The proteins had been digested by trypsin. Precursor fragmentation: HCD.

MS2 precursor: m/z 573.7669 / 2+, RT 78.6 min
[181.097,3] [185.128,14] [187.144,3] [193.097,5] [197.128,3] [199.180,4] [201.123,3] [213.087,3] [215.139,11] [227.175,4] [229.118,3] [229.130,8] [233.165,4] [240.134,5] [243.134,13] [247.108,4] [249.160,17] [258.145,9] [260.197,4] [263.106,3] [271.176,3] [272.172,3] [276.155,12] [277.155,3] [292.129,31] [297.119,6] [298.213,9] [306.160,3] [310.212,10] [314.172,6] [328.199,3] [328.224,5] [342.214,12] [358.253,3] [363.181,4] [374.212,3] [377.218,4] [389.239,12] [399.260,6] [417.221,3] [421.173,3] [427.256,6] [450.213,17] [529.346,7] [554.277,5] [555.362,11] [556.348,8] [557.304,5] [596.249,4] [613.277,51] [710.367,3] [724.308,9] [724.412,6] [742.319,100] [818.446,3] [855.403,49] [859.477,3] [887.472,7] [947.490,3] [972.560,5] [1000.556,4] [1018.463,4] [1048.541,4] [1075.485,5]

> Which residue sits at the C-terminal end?
Arginine, i.e. R.

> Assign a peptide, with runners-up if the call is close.
AGYIEYSGMR
Certainty: firm
Lower-ranked matches: none found

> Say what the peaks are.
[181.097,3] [?] [185.128,14] [?] [187.144,3] [?] [193.097,5] [?] [197.128,3] [?] [199.180,4] [?] [201.123,3] [?] [213.087,3] [?] [215.139,11] [internal-IE-CO] [227.175,4] [?] [229.118,3] [?] [229.130,8] [?] [233.165,4] [?] [240.134,5] [?] [243.134,13] [internal-IE] [247.108,4] [?] [249.160,17] [internal-YI-CO] [258.145,9] [?] [260.197,4] [?] [263.106,3] [?] [271.176,3] [?] [272.172,3] [?] [276.155,12] [?] [277.155,3] [internal-YI] [292.129,31] [b3] [297.119,6] [?] [298.213,9] [?] [306.160,3] [y2] [310.212,10] [?] [314.172,6] [?] [328.199,3] [?] [328.224,5] [?] [342.214,12] [?] [358.253,3] [?] [363.181,4] [y3] [374.212,3] [?] [377.218,4] [?] [389.239,12] [?] [399.260,6] [?] [417.221,3] [?] [421.173,3] [?] [427.256,6] [?] [450.213,17] [y4] [529.346,7] [?] [554.277,5] [?] [555.362,11] [?] [556.348,8] [?] [557.304,5] [?] [596.249,4] [y5-NH3] [613.277,51] [y5] [710.367,3] [?] [724.308,9] [y6-H2O] [724.412,6] [?] [742.319,100] [y6] [818.446,3] [?] [855.403,49] [y7] [859.477,3] [?] [887.472,7] [?] [947.490,3] [?] [972.560,5] [?] [1000.556,4] [?] [1018.463,4] [y8] [1048.541,4] [?] [1075.485,5] [y9]